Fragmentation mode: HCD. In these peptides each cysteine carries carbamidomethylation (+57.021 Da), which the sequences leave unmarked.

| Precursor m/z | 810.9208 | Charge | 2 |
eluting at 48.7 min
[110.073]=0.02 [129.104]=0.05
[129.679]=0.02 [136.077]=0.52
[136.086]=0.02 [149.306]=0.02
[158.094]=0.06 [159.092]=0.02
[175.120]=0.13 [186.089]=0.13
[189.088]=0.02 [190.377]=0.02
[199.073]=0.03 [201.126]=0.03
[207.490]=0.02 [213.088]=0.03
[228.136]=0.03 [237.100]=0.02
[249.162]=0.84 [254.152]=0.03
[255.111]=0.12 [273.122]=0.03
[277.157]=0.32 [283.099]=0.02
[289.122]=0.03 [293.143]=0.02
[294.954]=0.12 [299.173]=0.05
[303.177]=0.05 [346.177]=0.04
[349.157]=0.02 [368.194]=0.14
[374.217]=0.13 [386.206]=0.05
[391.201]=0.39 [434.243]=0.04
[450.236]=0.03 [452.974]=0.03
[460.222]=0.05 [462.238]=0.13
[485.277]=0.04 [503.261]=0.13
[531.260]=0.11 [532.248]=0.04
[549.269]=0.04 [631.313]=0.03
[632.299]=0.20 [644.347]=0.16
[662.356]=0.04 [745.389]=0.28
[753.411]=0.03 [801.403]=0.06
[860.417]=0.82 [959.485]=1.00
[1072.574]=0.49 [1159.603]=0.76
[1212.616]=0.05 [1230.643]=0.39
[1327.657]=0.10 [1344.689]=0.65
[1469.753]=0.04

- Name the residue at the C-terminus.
  R, that is, arginine.

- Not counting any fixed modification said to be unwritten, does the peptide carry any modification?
  None to report.

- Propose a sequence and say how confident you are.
  YINASLVDIEEAQR [high]

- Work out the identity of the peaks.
  * 136.077 = Y immonium
* 158.094 = y1-NH3
* 175.120 = y1
* 186.089 = int NA
* 201.126 = int SL
* 228.136 = int IN
* 249.162 = a2
* 255.111 = int NAS-H2O
* 273.122 = int NAS
* 277.157 = b2
* 299.173 = int INA
* 303.177 = y2
* 374.217 = y3
* 386.206 = int INAS
* 391.201 = b3
* 434.243 = a4
* 462.238 = b4
* 503.261 = y4
* 531.260 = b5-H2O
* 532.248 = b5-NH3
* 549.269 = b5
* 632.299 = y5
* 644.347 = b6-H2O
* 662.356 = b6
* 745.389 = y6
* 860.417 = y7
* 959.485 = y8
* 1072.574 = y9
* 1159.603 = y10
* 1230.643 = y11
* 1327.657 = y12-NH3
* 1344.689 = y12

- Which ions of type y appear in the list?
  y1, y2, y3, y4, y5, y6, y7, y8, y9, y10, y11 and y12.